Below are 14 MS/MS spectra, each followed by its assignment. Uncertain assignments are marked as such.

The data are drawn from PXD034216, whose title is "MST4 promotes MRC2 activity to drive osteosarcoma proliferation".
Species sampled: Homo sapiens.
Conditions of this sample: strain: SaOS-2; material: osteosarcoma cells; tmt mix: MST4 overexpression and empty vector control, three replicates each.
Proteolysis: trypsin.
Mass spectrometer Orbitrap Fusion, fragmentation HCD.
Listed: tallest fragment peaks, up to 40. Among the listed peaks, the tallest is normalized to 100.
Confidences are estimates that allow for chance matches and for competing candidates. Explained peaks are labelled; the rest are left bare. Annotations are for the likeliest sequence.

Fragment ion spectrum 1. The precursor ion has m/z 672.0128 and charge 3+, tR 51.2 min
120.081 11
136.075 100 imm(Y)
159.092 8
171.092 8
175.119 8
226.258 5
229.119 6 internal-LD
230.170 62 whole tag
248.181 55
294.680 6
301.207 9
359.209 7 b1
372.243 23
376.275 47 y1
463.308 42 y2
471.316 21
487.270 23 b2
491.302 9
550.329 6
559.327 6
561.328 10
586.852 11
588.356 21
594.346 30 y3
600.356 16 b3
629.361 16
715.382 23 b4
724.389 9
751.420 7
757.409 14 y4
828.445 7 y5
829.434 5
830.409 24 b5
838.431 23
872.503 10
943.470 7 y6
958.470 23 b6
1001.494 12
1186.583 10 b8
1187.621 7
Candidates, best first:
1) (tmt)-EQLDN(deam)QLDAYMSK(tmt) (confidence 98%)
Formula: C81[13C]8H142N18[15N]2O30S

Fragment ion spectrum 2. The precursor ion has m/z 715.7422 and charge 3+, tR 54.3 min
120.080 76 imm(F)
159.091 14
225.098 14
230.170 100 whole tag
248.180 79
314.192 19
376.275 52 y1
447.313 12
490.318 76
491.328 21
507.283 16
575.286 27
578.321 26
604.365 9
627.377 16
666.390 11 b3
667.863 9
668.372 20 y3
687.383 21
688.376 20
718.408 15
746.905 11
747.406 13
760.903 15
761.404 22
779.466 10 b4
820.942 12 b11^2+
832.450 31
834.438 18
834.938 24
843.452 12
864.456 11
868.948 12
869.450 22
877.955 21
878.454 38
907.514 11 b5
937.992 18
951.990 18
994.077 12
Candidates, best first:
1) (tmt)-H(cam)ELLQPFNVLYEK(tmt) (confidence 45%)

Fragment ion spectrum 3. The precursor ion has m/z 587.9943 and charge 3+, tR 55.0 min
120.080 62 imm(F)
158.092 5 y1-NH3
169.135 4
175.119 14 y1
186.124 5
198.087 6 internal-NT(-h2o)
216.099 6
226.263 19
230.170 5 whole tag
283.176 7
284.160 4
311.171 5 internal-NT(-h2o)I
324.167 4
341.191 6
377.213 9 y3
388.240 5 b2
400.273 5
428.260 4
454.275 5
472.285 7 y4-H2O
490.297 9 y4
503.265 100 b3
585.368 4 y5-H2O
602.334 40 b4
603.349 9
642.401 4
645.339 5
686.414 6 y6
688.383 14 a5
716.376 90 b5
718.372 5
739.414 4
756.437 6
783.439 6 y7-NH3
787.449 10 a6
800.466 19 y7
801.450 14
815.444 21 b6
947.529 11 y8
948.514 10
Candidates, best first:
1) (tmt)-GTDVNVFNT(-h2o)ILTTR (confidence 35%)
2) (tmt)-GTDVNVFNTILT(-h2o)TR (confidence 20%)
3) (tmt)-GTDVNVFNTILTT(-h2o)R (confidence 20%)

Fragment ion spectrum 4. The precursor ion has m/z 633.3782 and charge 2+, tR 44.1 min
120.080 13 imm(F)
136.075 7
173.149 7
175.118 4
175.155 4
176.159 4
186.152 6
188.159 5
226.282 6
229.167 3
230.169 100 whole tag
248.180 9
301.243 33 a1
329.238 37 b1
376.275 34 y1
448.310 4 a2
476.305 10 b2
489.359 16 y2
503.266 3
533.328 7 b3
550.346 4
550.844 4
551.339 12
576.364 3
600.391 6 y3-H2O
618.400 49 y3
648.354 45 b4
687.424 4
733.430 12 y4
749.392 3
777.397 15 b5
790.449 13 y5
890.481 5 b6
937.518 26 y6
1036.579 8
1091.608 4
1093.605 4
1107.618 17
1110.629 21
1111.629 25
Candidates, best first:
1) (tmt)-VFGN(deam)EIK(tmt) (confidence 99%)
Formula: C53[13C]8H98N10[15N]2O16

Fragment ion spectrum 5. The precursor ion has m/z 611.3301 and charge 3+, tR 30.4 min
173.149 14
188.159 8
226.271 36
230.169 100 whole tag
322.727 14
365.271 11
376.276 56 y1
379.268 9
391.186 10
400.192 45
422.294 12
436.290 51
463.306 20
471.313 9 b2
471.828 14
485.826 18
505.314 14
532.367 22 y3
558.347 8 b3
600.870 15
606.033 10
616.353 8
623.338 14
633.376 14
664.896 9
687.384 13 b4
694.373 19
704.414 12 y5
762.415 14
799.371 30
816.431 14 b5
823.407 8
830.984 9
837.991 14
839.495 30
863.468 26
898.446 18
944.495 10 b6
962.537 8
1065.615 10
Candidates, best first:
1) (tmt)-QLSEEQPSGN(deam)GVK(tmt) (confidence 98%)
Formula: C72[13C]8H132N18[15N]2O28

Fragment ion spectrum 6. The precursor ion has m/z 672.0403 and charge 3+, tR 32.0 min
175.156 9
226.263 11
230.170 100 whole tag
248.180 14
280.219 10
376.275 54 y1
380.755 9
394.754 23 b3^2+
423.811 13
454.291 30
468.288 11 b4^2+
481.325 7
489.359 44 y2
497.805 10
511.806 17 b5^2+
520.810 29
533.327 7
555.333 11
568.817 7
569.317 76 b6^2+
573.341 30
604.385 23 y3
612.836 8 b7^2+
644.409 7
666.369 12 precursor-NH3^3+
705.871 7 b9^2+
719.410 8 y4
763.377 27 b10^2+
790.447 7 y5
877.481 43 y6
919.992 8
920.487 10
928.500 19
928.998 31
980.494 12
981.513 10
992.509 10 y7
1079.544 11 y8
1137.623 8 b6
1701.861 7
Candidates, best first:
1) (tmt)-K(tmt)SNFSN(deam)SADDIK(tmt) (confidence 99%)
Formula: C79[13C]12H147N18[15N]3O29

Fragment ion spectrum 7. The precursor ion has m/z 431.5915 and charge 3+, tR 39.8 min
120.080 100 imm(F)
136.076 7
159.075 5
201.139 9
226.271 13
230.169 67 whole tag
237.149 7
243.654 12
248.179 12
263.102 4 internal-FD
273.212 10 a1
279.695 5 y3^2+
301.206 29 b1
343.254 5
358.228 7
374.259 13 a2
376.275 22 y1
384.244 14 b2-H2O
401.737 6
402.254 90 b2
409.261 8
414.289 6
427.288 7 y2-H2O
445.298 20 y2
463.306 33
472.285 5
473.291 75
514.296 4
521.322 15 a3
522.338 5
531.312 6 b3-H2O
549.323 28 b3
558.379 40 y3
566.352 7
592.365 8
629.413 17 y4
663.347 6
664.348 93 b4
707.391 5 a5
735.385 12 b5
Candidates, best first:
1) (tmt)-ATFDAIS(-h2o)K(tmt) (confidence 85%)
Formula: C54[13C]8H99N11[15N]2O16

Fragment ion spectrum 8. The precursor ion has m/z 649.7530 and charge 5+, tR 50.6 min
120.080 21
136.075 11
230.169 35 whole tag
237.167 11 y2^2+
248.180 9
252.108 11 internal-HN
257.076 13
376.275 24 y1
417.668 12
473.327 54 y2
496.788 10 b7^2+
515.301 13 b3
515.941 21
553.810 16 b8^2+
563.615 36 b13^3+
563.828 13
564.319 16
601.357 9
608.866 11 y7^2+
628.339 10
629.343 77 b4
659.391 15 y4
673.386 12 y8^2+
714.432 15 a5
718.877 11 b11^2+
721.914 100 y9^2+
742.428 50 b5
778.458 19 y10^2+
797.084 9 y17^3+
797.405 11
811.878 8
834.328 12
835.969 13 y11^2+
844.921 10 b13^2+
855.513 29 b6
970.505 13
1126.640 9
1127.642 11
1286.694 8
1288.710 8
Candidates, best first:
1) (tmt)-DLGNIIHNLC(cam)GHDLPEK(tmt)AEGEPK(tmt) via the M+1 peak (confidence 99%)
Formula: C133[13C]12H234N35[15N]3O43S

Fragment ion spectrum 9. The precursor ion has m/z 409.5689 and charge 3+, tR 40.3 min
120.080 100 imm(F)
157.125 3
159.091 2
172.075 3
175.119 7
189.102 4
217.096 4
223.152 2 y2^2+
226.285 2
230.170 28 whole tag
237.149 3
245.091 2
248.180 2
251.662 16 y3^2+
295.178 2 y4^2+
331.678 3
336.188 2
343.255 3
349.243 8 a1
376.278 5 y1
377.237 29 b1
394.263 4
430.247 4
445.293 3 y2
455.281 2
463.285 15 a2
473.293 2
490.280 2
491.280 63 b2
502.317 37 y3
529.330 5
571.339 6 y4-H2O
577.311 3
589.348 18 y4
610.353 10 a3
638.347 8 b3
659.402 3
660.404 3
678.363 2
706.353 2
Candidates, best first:
1) (tmt)-FNFSGS(-h2o)K(tmt) (confidence 90%)
Formula: C52[13C]8H89N11[15N]2O14

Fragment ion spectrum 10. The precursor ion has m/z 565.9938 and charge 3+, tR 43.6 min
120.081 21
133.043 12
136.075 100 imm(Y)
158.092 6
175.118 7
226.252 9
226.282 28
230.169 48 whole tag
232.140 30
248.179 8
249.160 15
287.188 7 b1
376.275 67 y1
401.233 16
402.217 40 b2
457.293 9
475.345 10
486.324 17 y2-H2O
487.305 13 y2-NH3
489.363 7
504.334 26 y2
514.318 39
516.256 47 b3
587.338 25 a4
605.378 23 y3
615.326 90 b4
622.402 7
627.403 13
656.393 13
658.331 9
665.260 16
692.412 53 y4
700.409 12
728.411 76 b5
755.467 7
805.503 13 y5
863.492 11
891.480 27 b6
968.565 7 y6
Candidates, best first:
1) (tmt)-GN(deam)NVLYISTQK(tmt) (confidence 50%)
2) (tmt)-GNN(deam)VLYISTQK(tmt) (confidence 45%)

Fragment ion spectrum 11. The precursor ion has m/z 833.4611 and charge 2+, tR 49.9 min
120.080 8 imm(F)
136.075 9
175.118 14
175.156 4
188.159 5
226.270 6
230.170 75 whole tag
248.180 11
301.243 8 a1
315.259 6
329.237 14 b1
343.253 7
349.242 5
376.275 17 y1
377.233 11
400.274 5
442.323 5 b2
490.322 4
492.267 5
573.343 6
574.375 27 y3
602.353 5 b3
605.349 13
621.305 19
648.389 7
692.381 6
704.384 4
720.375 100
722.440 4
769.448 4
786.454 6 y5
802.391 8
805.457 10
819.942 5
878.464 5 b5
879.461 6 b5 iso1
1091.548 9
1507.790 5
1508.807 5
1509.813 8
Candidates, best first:
1) (tmt)-VLC(cam)FEPDPTK(tmt) via the M+2 peak (confidence 99%)
Formula: C70[13C]8H124N14[15N]2O21S

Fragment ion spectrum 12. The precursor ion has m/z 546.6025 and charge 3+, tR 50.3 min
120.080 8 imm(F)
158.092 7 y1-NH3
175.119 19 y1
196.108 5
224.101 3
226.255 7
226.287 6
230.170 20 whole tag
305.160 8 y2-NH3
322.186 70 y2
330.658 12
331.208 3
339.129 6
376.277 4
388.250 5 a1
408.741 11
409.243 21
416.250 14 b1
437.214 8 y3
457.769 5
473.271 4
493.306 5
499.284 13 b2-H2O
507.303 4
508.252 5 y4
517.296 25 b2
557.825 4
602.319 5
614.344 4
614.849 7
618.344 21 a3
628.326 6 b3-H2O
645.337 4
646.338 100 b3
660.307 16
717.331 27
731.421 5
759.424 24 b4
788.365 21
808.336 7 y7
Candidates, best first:
1) (tmt)-WTELAGC(cam)T(-h2o)ADFR (confidence 85%)
Formula: C70[13C]4H109N18[15N]O21S

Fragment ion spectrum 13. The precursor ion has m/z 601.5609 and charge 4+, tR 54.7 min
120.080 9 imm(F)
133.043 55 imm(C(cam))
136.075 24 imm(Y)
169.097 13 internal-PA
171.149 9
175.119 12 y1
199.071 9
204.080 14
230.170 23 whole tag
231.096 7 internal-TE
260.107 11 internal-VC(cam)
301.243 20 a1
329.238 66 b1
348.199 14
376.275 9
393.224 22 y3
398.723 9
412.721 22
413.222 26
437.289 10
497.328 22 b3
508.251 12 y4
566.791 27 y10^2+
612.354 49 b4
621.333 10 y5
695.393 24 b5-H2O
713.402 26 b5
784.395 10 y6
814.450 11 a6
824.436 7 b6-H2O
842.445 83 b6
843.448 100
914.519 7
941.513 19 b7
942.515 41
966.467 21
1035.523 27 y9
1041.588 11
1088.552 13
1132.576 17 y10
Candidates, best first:
1) (tmt)-VPADTEVVC(cam)APPT(-h2o)AYIDFAR (confidence 85%)
Formula: C106[13C]4H168N25[15N]O32S

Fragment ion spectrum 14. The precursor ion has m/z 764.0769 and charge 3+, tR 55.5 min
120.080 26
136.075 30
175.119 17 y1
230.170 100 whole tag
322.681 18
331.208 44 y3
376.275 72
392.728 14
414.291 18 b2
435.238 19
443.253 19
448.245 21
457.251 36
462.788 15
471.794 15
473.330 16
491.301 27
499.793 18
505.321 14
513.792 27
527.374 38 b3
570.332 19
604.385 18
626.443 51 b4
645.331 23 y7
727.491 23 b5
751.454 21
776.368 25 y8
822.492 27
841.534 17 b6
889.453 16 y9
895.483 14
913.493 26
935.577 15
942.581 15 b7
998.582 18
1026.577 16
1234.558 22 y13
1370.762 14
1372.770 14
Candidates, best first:
1) (tmt)-ALLVTNTLGC(cam)GALMAAGDGVR via the M+1 peak (confidence 99%)
Formula: C94[13C]4H170N27[15N]O30S2